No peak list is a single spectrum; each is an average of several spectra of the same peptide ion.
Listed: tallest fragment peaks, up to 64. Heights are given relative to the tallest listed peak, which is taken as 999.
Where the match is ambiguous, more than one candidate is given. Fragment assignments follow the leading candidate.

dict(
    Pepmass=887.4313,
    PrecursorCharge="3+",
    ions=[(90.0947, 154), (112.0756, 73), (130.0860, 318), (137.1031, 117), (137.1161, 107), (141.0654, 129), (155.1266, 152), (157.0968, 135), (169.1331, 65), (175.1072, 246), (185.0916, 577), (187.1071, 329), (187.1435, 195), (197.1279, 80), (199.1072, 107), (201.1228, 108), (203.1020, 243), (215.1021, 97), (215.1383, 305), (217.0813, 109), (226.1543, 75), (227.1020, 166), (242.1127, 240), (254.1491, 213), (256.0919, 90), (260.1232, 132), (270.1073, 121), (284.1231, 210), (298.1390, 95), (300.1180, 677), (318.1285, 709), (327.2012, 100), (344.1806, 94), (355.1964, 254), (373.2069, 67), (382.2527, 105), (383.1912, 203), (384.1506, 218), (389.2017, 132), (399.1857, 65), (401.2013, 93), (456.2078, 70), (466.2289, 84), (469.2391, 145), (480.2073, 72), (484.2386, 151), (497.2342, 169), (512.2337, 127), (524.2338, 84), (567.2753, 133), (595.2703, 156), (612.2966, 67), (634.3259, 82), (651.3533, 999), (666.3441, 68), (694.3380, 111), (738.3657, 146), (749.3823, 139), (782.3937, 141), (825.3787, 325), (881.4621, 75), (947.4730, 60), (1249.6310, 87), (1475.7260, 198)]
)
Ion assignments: 203.1020 b2; 318.1285 b3; 130.0860 y1-NH3; 185.0916 b2-H2O; 300.1180 b3-H2O; 399.1857 b4-H2O; 175.1072 a2; 881.4621 precursor-H2O+++; 242.1127 int TGT-H2O; 260.1232 int TGT; 270.1073 int PGD; 284.1231 int PEG; 344.1806 int TIE; 373.2069 int TGTI; 383.1912 int PEGV; 384.1506 int PGDN; 401.2013 int GTIE; 497.2342 int PGDNI; 512.2337 int PEGVE
Potential peptides: {"TTDVTGTIELPEGVEM(cam)VM(cam)PGDNIK": "30%"}

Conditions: The sample originates from Escherichia coli. Fragmentation by HCD.